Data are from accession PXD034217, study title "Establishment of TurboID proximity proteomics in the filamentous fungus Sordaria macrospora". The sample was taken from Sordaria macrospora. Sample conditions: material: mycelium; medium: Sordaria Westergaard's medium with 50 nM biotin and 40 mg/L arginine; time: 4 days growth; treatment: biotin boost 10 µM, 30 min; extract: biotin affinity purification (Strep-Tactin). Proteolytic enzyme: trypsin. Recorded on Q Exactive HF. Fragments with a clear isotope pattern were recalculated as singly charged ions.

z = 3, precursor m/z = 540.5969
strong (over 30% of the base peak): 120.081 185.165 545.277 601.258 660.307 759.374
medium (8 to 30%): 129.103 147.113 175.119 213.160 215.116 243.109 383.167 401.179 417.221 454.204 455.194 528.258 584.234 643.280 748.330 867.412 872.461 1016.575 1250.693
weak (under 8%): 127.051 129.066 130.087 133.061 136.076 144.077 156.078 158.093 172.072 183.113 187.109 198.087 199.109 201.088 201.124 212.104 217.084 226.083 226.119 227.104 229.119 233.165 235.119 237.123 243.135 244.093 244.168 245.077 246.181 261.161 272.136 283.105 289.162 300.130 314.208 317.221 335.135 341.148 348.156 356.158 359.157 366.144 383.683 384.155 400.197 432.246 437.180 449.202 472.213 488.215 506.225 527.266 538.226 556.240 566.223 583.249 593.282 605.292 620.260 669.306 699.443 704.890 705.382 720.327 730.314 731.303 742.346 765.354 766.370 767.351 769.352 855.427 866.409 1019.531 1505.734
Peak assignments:
120.081 → Imm-F
129.066 → internal AG
144.077 → a1
158.093 → y1-17
172.072 → b1
175.119 → y1
185.165 → internal LV-28
201.088 → internal AE
213.160 → internal LV
215.116 → a2
226.083 → b2-17
233.165 → internal FL-28
243.109 → b2
244.093 → internal DQ
261.161 → internal FL
272.136 → a3
283.105 → b3-17
289.162 → y2
300.130 → b3
348.156 → internal AEF
359.157 → internal GTAE
383.167 → b4-18
384.155 → b4-17
400.197 → y3-17
401.179 → b4
417.221 → y3
449.202 → internal TAEF
454.204 → b5-18
455.194 → b5-17
472.213 → b5
527.266 → y4-18
528.258 → y4-17
545.277 → y4
583.249 → b6-18
584.234 → b6-17
601.258 → b6
643.280 → y5-17
660.307 → y5
720.327 → a7
730.314 → b7-18
731.303 → b7-17
742.346 → y6-17
748.330 → b7
759.374 → y6
855.427 → y7-17
872.461 → y7
1019.531 → y8
Matches:
1) [Carbamidomethyl]-NAGTAEFLVDQQNR - 0.70